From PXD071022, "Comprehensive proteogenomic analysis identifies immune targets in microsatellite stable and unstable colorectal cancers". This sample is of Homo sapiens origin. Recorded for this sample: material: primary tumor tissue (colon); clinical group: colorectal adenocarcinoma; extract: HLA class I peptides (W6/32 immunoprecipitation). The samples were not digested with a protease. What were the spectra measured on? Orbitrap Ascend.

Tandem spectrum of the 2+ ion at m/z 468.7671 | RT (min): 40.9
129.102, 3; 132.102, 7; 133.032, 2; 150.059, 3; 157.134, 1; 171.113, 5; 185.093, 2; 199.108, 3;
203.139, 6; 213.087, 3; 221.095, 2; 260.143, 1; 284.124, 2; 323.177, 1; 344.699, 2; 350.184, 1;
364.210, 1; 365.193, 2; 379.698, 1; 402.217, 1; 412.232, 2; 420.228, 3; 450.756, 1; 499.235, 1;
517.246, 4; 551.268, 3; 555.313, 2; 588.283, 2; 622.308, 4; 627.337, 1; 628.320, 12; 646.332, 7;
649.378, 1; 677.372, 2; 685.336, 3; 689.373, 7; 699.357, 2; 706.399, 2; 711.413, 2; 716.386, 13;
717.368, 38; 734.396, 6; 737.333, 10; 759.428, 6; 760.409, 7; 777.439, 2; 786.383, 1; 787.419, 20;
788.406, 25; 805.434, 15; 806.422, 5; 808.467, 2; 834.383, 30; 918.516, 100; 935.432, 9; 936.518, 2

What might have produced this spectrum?
QPRPPSAAL - secure

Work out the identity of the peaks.
132.10,y(1)
203.14,y(2)
555.31,y(6)
711.41,y(7)
808.47,y(8)
734.40,b(7)
805.43,b(8)
364.21,b(3)-H2O
365.19,b(3)-NH3
646.33,b(6)-NH3
323.18,b(6)-H2O++
716.39,b(7)-H2O
717.37,b(7)-NH3
787.42,b(8)-H2O
788.41,b(8)-NH3
706.40,a(7)
777.44,a(8)
Further peaks fit a co-eluting peptide: TPDAMKAAM (2+), giving y(1) 150.06, b(2) 199.11, y(2) 221.10, y(4) 420.23, y(5) 551.27, y(6) 622.31, y(7) 737.33, b(8) 786.38, y(8) 834.38